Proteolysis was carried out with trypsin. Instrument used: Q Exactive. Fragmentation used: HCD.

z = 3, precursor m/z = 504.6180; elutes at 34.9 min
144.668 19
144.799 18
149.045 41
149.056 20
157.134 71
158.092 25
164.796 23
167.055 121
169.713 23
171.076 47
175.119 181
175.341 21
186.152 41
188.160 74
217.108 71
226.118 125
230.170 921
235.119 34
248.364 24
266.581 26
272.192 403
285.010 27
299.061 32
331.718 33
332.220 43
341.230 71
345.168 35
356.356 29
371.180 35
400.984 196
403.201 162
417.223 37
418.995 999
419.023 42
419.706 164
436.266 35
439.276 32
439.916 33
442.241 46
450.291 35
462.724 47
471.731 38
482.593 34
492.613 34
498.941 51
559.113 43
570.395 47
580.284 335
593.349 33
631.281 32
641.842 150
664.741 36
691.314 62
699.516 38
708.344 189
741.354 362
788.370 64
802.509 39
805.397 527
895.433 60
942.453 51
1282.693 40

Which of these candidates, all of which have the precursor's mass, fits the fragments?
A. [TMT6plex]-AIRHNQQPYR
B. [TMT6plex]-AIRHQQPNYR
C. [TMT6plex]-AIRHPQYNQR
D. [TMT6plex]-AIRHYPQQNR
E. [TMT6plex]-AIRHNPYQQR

C fits best.

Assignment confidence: 0.99
What each peak is:
158.092,y1-NH3
175.119,y1
230.170,whole tag
403.201,y6++
417.223,y3
471.731,y7++
498.941,p-NH3+++
570.395,b3
580.284,y4
631.281,int PQYNQ
691.314,y5-NH3
708.344,y5
788.370,y6-NH3
805.397,y6
942.453,y7